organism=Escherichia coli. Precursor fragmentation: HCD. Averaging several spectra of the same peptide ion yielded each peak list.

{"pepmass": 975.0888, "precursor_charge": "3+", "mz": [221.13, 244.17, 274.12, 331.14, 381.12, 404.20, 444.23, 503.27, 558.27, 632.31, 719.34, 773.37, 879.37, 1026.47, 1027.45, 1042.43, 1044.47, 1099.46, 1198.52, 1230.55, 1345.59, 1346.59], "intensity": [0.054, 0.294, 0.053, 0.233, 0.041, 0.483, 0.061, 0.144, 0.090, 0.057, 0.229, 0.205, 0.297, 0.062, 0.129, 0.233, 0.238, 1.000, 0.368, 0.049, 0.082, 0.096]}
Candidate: MAQLNSQN[Deamidated]GVWSC[Carbamidomethyl]TFVGYC[Carbamidomethyl]SEVC[Carbamidomethyl]PK
How sure: strong, 95%
Theoretical neutral mass: 2922.2445 Da | Intensity explained: 94% | Protein match: Fumarate reductase iron-sulfur subunit (frdB, P0AC47) | Protein's organism: Escherichia coli
Interpreted peaks: 244.17: y2; 274.12: int(WS); 331.14: b3; 381.12: int(GYC[Carbamidomethyl]); 404.20: y3; 444.23: b4; 503.27: y4; 558.27: b5; 632.31: y5; 719.34: y6; 879.37: y7; 1026.47: b10-H2O; 1027.45: b10-NH3; 1042.43: y8; 1044.47: b10; 1099.46: y9; 1198.52: y10; 1230.55: b11; 1345.59: y11; 1346.59: y11 isotope